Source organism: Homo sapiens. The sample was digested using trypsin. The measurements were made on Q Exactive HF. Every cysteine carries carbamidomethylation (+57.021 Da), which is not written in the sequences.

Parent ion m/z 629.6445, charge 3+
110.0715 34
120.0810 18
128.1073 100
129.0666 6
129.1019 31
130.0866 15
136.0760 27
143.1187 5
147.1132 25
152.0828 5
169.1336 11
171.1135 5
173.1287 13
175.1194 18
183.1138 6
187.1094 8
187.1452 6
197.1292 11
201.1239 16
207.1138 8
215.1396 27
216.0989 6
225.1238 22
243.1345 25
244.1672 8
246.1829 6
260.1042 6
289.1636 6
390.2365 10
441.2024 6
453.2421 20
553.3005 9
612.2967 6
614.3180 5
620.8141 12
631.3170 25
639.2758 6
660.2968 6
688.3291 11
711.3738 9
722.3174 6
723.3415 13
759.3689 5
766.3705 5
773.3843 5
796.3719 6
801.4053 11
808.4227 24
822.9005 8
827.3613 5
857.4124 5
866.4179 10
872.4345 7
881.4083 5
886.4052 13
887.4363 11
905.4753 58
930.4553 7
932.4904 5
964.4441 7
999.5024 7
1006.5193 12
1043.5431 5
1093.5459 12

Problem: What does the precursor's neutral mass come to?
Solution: Neutral mass: 1885.912 Da; formula: (m/z − 1.00728) × 3.

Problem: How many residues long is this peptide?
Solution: Number of residues: 18.

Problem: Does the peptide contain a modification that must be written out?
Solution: Yes. On the peptide: acetylation on the N-terminus.

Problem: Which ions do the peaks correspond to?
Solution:
- a1, 128.1073
- y9, 905.4753
- immonium H, 110.0715
- y1-H2O, 129.1019
- a2, 215.1396
- immonium Y, 136.0760
- y1, 147.1132
- b2, 243.1345
- y8, 808.4227
- b2-H2O, 225.1238
- y9++, 453.2421
- internal SL, 201.1239
- y1-NH3, 130.0866
- internal SL-CO, 173.1287
- y10, 1006.5193
- y11, 1093.5459
- y17++, 866.4179
- y4, 390.2365
- y7, 711.3738
- y5, 553.3005
- y16++, 822.9005
- y4-NH3++, 187.1094
- b9-H2O, 964.4441
- internal SL-H2O, 183.1138
- b8++, 441.2024
- y2, 246.1829
- y17-H2O++, 857.4124
- b8, 881.4083

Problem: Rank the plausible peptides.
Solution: (+42.01)-LSLEGDHSTPPSAYGSVK
Confidence in the match: probable
Next best: none close

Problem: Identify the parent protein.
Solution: Annexin A2 (ANXA2, P07355), residues 11 to 28 (shared; other genes: 1).

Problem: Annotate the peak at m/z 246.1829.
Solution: m/z 246.1829 is due to y2, that is, the last 2 residues (VK), charge 1+.

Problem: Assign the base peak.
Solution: At m/z 128.1073 the ion is a1, which denotes the first residue (L), charge 1+, minus CO.